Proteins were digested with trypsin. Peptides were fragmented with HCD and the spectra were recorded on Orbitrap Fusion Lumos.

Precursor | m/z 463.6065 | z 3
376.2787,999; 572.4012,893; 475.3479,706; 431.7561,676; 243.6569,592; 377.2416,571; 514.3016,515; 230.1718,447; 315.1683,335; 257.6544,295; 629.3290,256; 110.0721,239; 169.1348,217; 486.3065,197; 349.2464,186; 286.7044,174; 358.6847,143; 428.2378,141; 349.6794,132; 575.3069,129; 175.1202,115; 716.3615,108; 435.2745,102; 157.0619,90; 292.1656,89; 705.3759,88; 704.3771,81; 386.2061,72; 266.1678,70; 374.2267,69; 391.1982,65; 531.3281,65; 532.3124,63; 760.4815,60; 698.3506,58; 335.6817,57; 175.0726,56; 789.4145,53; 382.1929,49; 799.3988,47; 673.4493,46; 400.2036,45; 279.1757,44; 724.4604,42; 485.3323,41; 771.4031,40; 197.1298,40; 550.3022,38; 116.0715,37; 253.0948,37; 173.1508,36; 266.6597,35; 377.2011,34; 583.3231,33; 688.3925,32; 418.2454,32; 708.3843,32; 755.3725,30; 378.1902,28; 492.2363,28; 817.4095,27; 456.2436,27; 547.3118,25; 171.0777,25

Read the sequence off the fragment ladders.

The precursor sits at m/z 463.6065 with charge 3+, so the neutral mass is 1387.798 Da.

The y ladder begins at 19.018 (water plus a proton) and is read from the C-terminus:
y1 376.2787: +357.2609 = K(+229.16)
y2 475.3479: +99.0692 = V
y3 572.4012: +97.0533 = P
y4 673.4493: +101.0481 = T
y5 760.4815: +87.0322 = S
Step from the final y ion to the whole peptide (MH+): 628.32 = a gap of unknown composition

The b series goes from the N-terminus, and its starting value is a proton (1.007):
b1 377.2416: +376.2343 = F with the terminal +229.16
b2 514.3016: +137.0600 = H
b3 629.3290: +115.0274 = maybe D
b4 716.3615: +87.0325 = S
b5 817.4095: +101.0480 = T
Remainder from the last b ion to MH+ minus water: 553.38 = a gap of unknown composition

Together the steps give (tmt)-FH<115.0274>STPVK(tmt), with each open stretch written as its mass.

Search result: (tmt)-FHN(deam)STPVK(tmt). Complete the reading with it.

Gap 115.0274 -> N(deam) (115.027)
The peptide's calculated mass is 1387.787 Da.

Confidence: near certain
What each peak is:
376.2787: y1
572.4012: y3
475.3479: y2
377.2416: b1
514.3016: b2
230.1718: whole tag
315.1683: b3++
257.6544: b2++
629.3290: b3
110.0721: immonium H
169.1348: int. PV-CO
486.3065: a2
349.2464: a1
286.7044: y3++
358.6847: b4++
349.6794: b4-H2O++
716.3615: b4
760.4815: y5
698.3506: b4-H2O
789.4145: a5
799.3988: b5-H2O
673.4493: y4
400.2036: b5-H2O++
197.1298: int. PV
253.0948: int. HN(deam)
817.4095: b5